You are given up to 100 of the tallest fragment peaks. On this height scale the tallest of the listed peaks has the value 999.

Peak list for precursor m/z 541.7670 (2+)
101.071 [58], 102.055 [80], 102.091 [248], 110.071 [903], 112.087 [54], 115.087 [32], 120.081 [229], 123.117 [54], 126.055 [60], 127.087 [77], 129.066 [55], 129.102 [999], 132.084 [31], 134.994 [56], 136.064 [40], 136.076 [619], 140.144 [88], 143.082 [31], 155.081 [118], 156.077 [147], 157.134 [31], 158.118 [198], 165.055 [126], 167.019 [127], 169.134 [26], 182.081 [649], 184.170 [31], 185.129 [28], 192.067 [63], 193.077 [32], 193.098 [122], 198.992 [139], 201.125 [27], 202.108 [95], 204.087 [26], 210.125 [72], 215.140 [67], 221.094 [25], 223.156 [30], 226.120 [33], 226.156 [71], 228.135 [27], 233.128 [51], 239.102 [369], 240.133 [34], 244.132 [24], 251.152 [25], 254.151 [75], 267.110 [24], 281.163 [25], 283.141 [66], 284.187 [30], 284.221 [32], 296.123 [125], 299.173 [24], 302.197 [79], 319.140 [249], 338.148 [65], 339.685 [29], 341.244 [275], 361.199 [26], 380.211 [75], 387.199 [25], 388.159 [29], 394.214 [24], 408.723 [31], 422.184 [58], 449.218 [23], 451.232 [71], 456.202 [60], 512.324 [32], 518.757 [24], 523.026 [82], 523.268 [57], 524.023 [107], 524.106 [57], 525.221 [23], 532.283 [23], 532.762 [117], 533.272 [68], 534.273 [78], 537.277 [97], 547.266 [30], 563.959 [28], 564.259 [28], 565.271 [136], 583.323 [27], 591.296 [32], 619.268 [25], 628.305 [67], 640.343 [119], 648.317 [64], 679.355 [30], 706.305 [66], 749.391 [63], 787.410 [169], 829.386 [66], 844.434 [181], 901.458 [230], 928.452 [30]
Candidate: GPVKGSGGFGGY (confident)
Modified residues: none
Molecular formula: C49H71N13O15
Mass error: +0.2 ppm
Share of listed intensity explained: 36%
Backbone bonds with an ion: 7 of 11
Measured neutral mass: 1081.519 Da
Order not shown by the fragments: G1-P2, K4-G7
Fragment assignments: y1 at 182.081 | y2 at 239.102 | y3 at 296.123 | y9 at 829.386 | y10 at 928.452 | b2 at 155.081 | b3 at 254.151 | b7 at 583.323 | b8 at 640.343 | b9 at 787.410 | b9++ at 394.214 | b10 at 844.434 | b11 at 901.458 | b11++ at 451.232 | y2-H2O at 221.094 | a2 at 127.087 | a3 at 226.156 | parent-H2O++ at 532.762 | internal-GGFG at 319.140 | immonium F at 120.081 | immonium Y at 136.076

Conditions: The sample derives from Diaphorina citri. Digestion enzyme: none used. Spectrometer: Orbitrap Fusion Lumos.